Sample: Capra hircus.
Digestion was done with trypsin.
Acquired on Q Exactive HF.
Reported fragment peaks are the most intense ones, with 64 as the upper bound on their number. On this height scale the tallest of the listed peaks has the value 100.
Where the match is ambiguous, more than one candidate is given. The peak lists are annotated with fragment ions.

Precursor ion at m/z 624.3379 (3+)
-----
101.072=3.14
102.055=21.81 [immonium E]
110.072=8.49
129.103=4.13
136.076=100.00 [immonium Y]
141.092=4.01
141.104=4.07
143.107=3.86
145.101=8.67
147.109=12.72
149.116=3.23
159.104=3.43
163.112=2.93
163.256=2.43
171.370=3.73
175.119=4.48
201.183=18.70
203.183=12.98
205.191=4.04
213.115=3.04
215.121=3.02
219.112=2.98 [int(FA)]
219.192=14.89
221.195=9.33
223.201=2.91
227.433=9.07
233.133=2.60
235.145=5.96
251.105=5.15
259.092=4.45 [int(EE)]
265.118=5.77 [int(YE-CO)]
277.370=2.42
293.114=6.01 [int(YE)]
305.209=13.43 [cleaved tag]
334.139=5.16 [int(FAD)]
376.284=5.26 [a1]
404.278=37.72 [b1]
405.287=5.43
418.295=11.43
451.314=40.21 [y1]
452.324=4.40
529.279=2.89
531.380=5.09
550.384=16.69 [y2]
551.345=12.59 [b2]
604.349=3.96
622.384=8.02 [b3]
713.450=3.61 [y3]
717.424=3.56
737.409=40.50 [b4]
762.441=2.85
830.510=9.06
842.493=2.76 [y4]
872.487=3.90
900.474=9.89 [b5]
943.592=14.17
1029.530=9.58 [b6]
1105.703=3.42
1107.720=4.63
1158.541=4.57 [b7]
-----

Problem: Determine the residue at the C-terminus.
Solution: Lysine (K)

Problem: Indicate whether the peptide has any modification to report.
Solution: Yes, it bears an iTRAQ 8-plex tag on the N-terminus and an iTRAQ 8-plex tag on K10.

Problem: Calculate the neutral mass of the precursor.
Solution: Neutral mass = 3 × (m/z − 1.00728) = 1869.992 Da.

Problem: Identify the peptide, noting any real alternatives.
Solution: (itraq8)-VFADYEEYVK(itraq8) 99%